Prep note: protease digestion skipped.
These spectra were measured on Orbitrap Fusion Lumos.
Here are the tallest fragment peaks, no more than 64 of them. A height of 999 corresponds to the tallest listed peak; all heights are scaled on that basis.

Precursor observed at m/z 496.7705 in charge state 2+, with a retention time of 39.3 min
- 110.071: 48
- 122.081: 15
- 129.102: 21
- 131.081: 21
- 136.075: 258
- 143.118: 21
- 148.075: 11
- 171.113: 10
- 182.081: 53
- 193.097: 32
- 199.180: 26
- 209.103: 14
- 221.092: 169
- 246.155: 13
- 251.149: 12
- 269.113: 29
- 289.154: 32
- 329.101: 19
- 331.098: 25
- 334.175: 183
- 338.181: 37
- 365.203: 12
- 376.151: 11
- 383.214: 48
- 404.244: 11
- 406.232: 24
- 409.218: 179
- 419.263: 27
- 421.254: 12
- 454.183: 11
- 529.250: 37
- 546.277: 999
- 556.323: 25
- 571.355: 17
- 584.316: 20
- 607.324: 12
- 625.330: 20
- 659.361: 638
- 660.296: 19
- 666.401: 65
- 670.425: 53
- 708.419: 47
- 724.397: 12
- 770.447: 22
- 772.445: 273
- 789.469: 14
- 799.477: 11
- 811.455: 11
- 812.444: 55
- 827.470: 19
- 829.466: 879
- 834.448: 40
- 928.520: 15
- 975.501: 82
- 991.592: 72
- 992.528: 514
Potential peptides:
- YGLIHARY	0.99
Elemental formula: C47H69N13O11
Mass error: +2.5 ppm
Protein: Casein kinase II subunit beta (CSNK2B, P67870)
Protein positions: 80-87
Measured neutral mass: 991.526 Da
What each peak is: {"182.081": "y1", "338.181": "y2", "409.218": "y3", "546.277": "y4", "659.361": "y5", "772.445": "y6", "829.466": "y7", "221.092": "b2", "334.175": "b3", "584.316": "b5", "811.455": "b7", "406.232": "b7++", "529.250": "y4-NH3", "812.444": "y7-NH3", "193.097": "a2", "556.323": "a5", "992.528": "precursor", "143.118": "int GL-CO", "171.113": "int GL", "209.103": "int HA", "251.149": "int IH", "365.203": "int HAR", "421.254": "int GLIH", "110.071": "immonium H", "136.075": "immonium Y"}